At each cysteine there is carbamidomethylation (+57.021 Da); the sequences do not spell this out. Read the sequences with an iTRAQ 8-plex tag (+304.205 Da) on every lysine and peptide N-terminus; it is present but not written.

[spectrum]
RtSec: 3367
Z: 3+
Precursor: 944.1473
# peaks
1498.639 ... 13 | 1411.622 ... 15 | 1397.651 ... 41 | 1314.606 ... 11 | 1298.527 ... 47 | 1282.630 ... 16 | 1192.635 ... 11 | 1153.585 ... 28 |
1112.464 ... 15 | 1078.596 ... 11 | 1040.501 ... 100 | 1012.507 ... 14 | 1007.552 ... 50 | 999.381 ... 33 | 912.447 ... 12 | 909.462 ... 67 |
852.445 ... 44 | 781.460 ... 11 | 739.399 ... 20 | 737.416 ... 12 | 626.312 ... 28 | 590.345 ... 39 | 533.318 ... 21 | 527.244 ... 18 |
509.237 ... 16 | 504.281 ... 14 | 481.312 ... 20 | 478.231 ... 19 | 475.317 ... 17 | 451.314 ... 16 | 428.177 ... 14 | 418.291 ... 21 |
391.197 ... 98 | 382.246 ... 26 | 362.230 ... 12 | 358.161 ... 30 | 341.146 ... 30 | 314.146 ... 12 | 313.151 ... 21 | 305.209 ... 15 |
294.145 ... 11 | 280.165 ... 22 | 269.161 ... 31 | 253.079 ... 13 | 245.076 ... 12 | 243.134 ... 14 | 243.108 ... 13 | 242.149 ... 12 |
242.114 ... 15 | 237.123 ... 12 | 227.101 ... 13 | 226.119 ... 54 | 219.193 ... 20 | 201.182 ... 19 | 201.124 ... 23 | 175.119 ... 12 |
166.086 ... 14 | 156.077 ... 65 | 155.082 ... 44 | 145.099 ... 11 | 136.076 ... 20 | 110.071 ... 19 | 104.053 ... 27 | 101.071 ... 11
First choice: GLDFDGMIEDLQNAPENSVVILH [0.99]
Modified residues: only the fixed ones
Elemental formula: C117[13C]7H196N31[15N]O41S
Precursor error: +1.4 ppm
Cleavages seen: 18 of 22
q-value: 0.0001
From protein: Aspartate aminotransferase (C7M84_023507, A0A423U3M3)
Measured neutral mass: 2829.420 Da
Specificity: one end was not made by the enzyme
Residues the ladder does not order: L11-Q12, P15-E16, N17-V19
Peak identities: 1040.501: b7 | 909.462: b6 | 156.077: y1 | 1007.552: y9 | 852.445: b5 | 1397.651: b10 | 590.345: b3 | 269.161: y2 | 358.161: internal IED | 341.146: internal PEN | 626.312: internal PENSVV | 1153.585: b8 | 104.053: immonium M | 382.246: y3 | 481.312: y4 | 110.071: immonium H | 527.244: internal PENSV | 475.317: b2 | 1282.630: b9 | 504.281: y9++ | 428.177: internal PENS | 1012.507: a7 | 243.134: internal IE | 227.101: internal PE | 243.108: internal QN | 242.149: internal LQ | 362.230: b1 | 737.416: b4 | 245.076: internal ED | 314.146: internal QNA | 1078.596: y10 | 1192.635: y11 | 781.460: y7 | 101.071: immonium Q

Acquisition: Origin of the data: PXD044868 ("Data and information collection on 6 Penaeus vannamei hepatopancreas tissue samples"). The sample was obtained from Penaeus vannamei. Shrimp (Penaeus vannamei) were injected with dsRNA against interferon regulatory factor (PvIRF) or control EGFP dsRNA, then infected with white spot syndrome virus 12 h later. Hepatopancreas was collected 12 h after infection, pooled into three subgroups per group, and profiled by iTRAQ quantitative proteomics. The sample: material: hepatopancreas; treatment: white spot syndrome virus infection; time: 12 h post infection. Protease used: trypsin. Analysis was carried out on Q Exactive HF.